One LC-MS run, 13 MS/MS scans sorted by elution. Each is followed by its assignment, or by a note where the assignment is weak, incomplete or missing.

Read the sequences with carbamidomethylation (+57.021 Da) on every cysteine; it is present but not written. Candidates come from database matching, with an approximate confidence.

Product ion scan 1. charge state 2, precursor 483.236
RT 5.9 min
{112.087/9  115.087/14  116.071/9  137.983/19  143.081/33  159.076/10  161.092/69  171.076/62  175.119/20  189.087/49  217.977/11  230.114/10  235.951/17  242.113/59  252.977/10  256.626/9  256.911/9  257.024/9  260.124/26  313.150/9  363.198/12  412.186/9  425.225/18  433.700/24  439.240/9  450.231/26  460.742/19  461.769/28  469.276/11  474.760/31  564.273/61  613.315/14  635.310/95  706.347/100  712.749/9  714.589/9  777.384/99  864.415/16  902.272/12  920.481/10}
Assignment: TSAAANSSTR (confidence 0.99)
PTMs: none
Elemental formula: C36H64N14O17
Matched intensity: 73%
Bonds covered: 8 of 9
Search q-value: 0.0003
Order taken from the database: S8-T9
Fragment ions: immonium R-NH3 = 112.087, internal AA-CO = 115.087, internal AA = 143.081, internal SA = 159.076, a2+ = 161.092, b2-H2O+ = 171.076, y1+ = 175.119, b2+ = 189.087, internal SAA = 230.114, b3-H2O+ = 242.113, b3+ = 260.124, b4-H2O+ = 313.150, y3+ = 363.198, y4+ = 450.231, y5+ = 564.273, y6+ = 635.310, y7+ = 706.347, y8+ = 777.384, y9+ = 864.415

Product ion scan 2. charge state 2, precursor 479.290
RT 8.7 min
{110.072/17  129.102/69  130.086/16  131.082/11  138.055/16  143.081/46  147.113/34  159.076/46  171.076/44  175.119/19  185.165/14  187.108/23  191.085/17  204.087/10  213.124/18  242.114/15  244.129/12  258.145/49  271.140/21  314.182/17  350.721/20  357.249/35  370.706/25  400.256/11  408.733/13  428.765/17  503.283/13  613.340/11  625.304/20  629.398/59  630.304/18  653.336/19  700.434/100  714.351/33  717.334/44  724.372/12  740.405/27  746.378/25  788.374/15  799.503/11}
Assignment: TGVAGSKPIK (confidence 0.99)
PTMs: none
Elemental formula: C42H76N12O13
Matched intensity: 46%
Bonds covered: 6 of 9
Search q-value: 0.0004
Order taken from the database: G5-K7, P8-I9
Fragment ions: y1-H2O+ = 129.102, y1-NH3+ = 130.086, a2+ = 131.082, y1+ = 147.113, b2+ = 159.076, b3+ = 258.145, y7++ = 350.721, y3+ = 357.249, y8++ = 400.256, y9++ = 428.765, y6+ = 629.398, y7+ = 700.434, y8+ = 799.503

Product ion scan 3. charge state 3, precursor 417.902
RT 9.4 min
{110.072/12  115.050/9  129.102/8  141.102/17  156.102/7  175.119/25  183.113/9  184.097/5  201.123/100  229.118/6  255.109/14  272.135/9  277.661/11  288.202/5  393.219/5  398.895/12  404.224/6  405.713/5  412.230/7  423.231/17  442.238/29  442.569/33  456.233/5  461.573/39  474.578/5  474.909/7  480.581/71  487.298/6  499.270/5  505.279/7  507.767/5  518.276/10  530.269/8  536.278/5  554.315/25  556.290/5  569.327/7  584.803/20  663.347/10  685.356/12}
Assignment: K(+114.04)SVHAQQLAR (confidence 0.90)
PTMs: a diglycine remnant of ubiquitin on K1
Elemental formula: C52H90N20O16
Matched intensity: 10%
Bonds covered: 4 of 9
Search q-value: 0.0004
Order taken from the database: S2-V3, H4-Q6, Q7-A9
Fragment ions: immonium H = 110.072, y1+ = 175.119, y7++ = 412.230, y4+ = 487.298, y9++ = 505.279

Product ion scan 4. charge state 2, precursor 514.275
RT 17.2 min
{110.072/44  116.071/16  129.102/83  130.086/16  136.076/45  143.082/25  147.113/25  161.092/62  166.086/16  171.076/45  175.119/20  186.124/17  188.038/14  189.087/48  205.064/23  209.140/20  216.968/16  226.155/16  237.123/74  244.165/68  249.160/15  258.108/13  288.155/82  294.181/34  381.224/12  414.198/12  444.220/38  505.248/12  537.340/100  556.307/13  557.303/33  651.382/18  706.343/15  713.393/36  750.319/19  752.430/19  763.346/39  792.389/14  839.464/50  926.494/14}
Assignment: TSSTNPPVPK (confidence 0.99)
PTMs: none
Elemental formula: C44H74N12O16
Matched intensity: 48%
Bonds covered: 7 of 9
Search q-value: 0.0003
Order taken from the database: P6-V8
Fragment ions: y1-H2O+ = 129.102, y1-NH3+ = 130.086, y1+ = 147.113, a2+ = 161.092, b2-H2O+ = 171.076, b2+ = 189.087, y2-H2O+ = 226.155, y2+ = 244.165, b3-H2O+ = 258.108, internal PPV = 294.181, y5+ = 537.340, y6+ = 651.382, y7+ = 752.430, y8+ = 839.464, y9+ = 926.494

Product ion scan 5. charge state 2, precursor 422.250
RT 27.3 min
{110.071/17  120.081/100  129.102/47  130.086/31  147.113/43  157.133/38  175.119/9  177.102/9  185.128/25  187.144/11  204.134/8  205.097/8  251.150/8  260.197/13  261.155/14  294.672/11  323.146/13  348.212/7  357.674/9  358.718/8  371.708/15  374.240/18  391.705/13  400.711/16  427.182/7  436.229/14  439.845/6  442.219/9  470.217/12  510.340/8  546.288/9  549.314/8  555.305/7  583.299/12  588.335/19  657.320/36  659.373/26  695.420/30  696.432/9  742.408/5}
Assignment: FGQHILK as its M+1 isotope (confidence 0.85); alternatively other (confidence 0.15)
PTMs: none
Elemental formula: C40H63N11O9
Matched intensity: 55%
Bonds covered: 6 of 6
Order taken from the database: none
Fragment ions: immonium H = 110.071, immonium F = 120.081, y1-H2O+ = 129.102, y1-NH3+ = 130.086, y1+ = 147.113, a2+ = 177.102, b2+ = 205.097, internal HI = 251.150, y2+ = 260.197, internal GQH = 323.146, y6++ = 348.212, internal GQHI = 436.229, a4+ = 442.219, b4+ = 470.217, y4+ = 510.340, a5+ = 555.305, b5+ = 583.299, y6+ = 695.420

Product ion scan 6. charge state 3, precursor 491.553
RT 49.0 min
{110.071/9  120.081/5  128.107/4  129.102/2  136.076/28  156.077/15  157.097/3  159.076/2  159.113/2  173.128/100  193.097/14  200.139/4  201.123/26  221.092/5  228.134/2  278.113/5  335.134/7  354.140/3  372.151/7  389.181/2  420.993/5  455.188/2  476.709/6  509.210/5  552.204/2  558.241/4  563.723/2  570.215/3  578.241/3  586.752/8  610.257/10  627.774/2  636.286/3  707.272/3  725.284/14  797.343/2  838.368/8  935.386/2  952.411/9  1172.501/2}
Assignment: TGFSTHAFNM(+15.99)GMR (confidence 0.35); alternatively TGFSTHAFNMGM(+15.99)R (confidence 0.20); alternatively other (confidence 0.45)
The peaks do not settle the modification site.
Fragment ions for the first candidate: immonium H = 110.071, immonium F = 120.081, b2+ = 159.076

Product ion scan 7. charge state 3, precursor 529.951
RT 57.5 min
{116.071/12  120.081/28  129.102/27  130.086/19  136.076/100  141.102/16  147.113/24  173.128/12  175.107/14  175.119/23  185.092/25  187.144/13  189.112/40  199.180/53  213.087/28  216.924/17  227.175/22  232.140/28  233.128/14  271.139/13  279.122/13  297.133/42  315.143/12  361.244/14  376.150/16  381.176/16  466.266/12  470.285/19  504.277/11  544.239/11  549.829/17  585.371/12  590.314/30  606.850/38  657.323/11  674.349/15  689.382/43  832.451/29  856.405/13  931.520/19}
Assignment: YPDPAIK(+114.04)VNDTIK (confidence 0.99)
PTMs: a diglycine remnant of ubiquitin on K7
Elemental formula: C71H114N18O23
Matched intensity: 43%
Bonds covered: 7 of 12
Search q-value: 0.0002
Order taken from the database: Y1-D3, P4-A5, N9-D10, T11-I12
Fragment ions: y1-H2O+ = 129.102, y1-NH3+ = 130.086, immonium Y = 136.076, y1+ = 147.113, a2+ = 233.128, y3+ = 361.244, b3+ = 376.150, internal PDPA = 381.176, y7++ = 466.266, b5+ = 544.239, y5+ = 590.314, y10++ = 606.850, b6+ = 657.323, y6+ = 689.382, y7+ = 931.520

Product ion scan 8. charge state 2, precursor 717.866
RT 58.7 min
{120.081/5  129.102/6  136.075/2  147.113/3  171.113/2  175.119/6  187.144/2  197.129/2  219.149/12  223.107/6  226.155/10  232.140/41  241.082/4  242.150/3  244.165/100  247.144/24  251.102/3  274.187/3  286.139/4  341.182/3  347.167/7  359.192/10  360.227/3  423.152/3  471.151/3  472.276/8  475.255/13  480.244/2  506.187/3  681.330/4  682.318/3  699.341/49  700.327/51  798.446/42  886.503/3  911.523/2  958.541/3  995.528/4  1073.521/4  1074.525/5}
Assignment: SYGDTIPSATPGLR (confidence 0.90)
PTMs: none
Elemental formula: C62H99N17O22
Matched intensity: 15%
Bonds covered: 5 of 13
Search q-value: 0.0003
Order taken from the database: S1-Y2, G3-D4, P7-L13
Fragment ions: immonium Y = 136.075, y1+ = 175.119, a2+ = 223.107, b2+ = 251.102, b4+ = 423.152, b5-H2O+ = 506.187, y8+ = 798.446, y9+ = 911.523

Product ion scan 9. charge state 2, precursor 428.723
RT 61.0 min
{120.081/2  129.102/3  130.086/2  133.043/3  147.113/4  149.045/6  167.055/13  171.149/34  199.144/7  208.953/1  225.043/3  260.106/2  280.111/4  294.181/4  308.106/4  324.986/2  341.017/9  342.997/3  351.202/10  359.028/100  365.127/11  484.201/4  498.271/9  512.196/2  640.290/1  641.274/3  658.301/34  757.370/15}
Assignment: VVCFGFK (confidence 0.99)
PTMs: only the fixed ones
Elemental formula: C41H61N9O9S
Matched intensity: 51%
Bonds covered: 6 of 6
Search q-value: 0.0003
Order taken from the database: none
Fragment ions: immonium F = 120.081, y1-H2O+ = 129.102, y1-NH3+ = 130.086, immonium C(cam) = 133.043, y1+ = 147.113, a2+ = 171.149, b2+ = 199.144, internal VC = 260.106, internal CF-CO = 280.111, y2+ = 294.181, internal CF = 308.106, y3+ = 351.202, internal CFG = 365.127, y4+ = 498.271, internal CFGF = 512.196, y5-NH3+ = 641.274, y5+ = 658.301, y6+ = 757.370

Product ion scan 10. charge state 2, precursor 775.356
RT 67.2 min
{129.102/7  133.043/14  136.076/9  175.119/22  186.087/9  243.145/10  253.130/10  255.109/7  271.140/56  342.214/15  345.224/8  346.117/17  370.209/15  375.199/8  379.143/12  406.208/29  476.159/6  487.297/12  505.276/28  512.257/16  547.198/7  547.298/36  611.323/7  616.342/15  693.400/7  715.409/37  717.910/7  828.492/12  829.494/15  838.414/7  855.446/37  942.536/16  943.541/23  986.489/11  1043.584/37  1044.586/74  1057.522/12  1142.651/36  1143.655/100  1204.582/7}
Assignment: ANCFAMPFVHNNK (confidence 0.99)
PTMs: only the fixed ones
Elemental formula: C68H100N20O18S2
Matched intensity: 21%
Bonds covered: 8 of 12
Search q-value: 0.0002
Order taken from the database: A1-N2, P7-F8, N11-K13
Fragment ions: y1-H2O+ = 129.102, immonium C(cam) = 133.043, b2+ = 186.087, y2-H2O+ = 243.145, b3+ = 346.117, y3+ = 375.199, b4-NH3+ = 476.159, y4+ = 512.257, b5-NH3+ = 547.198, y5+ = 611.323, y7-NH3+ = 838.414, y7+ = 855.446, y8+ = 986.489, y9+ = 1057.522, y10+ = 1204.582

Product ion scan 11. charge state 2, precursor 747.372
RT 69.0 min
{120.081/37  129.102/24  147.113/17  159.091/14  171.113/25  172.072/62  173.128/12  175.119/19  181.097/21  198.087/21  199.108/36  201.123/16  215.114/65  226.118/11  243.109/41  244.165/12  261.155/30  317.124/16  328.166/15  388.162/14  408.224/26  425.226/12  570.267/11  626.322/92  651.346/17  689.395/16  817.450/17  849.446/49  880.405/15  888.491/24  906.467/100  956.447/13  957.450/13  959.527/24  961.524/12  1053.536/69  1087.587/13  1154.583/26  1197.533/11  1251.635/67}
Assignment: GGGAPTFGPTGSVFNK (confidence 0.99)
PTMs: none
Elemental formula: C67H100N18O21
Matched intensity: 74%
Bonds covered: 10 of 15
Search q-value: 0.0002
Order taken from the database: P9-T10, G11-V13
Fragment ions: immonium F = 120.081, y1-H2O+ = 129.102, y1+ = 147.113, internal PT-CO = 171.113, b3+ = 172.072, internal PT-H2O = 181.097, internal PT = 199.108, a4+ = 215.114, internal GAP = 226.118, b4+ = 243.109, y2+ = 261.155, y3+ = 408.224, y8++ = 425.226, b7-H2O+ = 570.267, y12++ = 626.322, y6+ = 651.346, y8+ = 849.446, y9+ = 906.467, y10+ = 1053.536, y11+ = 1154.583, y12+ = 1251.635

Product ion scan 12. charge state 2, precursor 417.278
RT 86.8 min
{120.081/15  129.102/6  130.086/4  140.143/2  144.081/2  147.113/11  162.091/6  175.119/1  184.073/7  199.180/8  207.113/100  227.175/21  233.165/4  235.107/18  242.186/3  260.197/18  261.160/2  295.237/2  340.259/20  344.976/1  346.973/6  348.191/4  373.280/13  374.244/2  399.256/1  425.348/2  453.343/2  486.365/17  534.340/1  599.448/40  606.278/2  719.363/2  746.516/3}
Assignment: SFLLLLK (confidence 0.99)
PTMs: none
Elemental formula: C42H72N8O9
Matched intensity: 90%
Bonds covered: 6 of 6
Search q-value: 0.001
Order taken from the database: none
Fragment ions: immonium F = 120.081, y1-H2O+ = 129.102, y1-NH3+ = 130.086, y1+ = 147.113, internal LL-CO = 199.180, a2+ = 207.113, internal LL = 227.175, internal FL-CO = 233.165, b2+ = 235.107, y2-H2O+ = 242.186, y2+ = 260.197, internal FL = 261.160, internal LLL = 340.259, b3+ = 348.191, y3+ = 373.280, internal FLL = 374.244, internal LLLL = 453.343, y4+ = 486.365, y5+ = 599.448, y6+ = 746.516

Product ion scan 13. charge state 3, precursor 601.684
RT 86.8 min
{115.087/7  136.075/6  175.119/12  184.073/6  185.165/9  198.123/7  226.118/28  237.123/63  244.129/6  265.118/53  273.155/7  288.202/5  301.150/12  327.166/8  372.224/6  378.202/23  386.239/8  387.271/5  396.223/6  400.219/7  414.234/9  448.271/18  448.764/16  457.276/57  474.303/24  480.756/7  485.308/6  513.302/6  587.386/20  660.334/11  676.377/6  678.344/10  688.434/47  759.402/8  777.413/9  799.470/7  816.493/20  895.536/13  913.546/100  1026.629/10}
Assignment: TYIVGSGVLPQTLSVIR (confidence 0.99)
PTMs: none
Elemental formula: C82H139N21O24
Matched intensity: 87%
Bonds covered: 12 of 16
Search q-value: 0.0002
Order taken from the database: T1-Y2, V4-G7
Fragment ions: immonium Y = 136.075, y1+ = 175.119, internal PQ-CO = 198.123, internal PQ = 226.118, a2+ = 237.123, internal VGS = 244.129, b2+ = 265.118, y2+ = 288.202, internal VGSG = 301.150, internal PQT = 327.166, b3+ = 378.202, y3+ = 387.271, y8-H2O++ = 448.271, y8-NH3++ = 448.764, y8++ = 457.276, y4+ = 474.303, y5+ = 587.386, b7-H2O+ = 660.334, b7+ = 678.344, y6+ = 688.434, b8-H2O+ = 759.402, b8+ = 777.413, y7-NH3+ = 799.470, y7+ = 816.493, y8-H2O+ = 895.536, y8+ = 913.546, y9+ = 1026.629

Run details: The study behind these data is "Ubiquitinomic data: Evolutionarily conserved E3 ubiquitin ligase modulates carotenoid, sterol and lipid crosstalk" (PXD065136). Sample species: Phaffia rhodozyma. Proteins were extracted from 12 h cultures in urea buffer, alkylated with iodoacetamide, digested with trypsin and desalted on C18. K-ε-GG peptides were enriched by antibody. Analysis used nanoLC C18 on a Q Exactive HF-X in positive mode, DDA top20 with HCD. The proteins were cleaved with trypsin. The fragmentation method was HCD, and the measurements were made on Q Exactive HF-X.